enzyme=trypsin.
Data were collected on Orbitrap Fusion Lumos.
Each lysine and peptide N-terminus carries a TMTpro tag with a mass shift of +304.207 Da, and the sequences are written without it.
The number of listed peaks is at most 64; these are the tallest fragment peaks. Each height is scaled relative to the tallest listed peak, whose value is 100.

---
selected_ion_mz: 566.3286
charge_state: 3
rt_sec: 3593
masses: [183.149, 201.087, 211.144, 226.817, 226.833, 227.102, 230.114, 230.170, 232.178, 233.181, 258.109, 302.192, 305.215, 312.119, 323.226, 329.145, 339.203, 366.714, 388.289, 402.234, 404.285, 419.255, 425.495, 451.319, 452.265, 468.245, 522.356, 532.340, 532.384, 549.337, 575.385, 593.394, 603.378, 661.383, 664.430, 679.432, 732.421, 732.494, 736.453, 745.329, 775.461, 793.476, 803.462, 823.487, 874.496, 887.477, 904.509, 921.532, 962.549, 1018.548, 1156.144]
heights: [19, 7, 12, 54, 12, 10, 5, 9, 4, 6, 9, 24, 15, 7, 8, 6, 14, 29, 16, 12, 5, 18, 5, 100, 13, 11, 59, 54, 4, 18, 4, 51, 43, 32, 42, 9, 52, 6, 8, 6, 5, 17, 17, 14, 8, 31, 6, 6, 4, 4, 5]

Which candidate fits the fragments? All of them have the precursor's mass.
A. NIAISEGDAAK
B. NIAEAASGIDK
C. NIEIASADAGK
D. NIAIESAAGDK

Result: B, NIAEAASGIDK. Compare the matched b and y ions: 6 for A, 11 for B, 4 for C and 4 for D.

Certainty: high
Fragment assignments: 451.319: y(1); 679.432: y(3); 736.453: y(4); 823.487: y(5); 419.255: b(1); 532.340: b(2); 603.378: b(3); 732.421: b(4); 803.462: b(5); 874.496: b(6); 1018.548: b(8); 575.385: a(3); 775.461: a(5); 230.114: internal AAS; 305.215: cleaved tag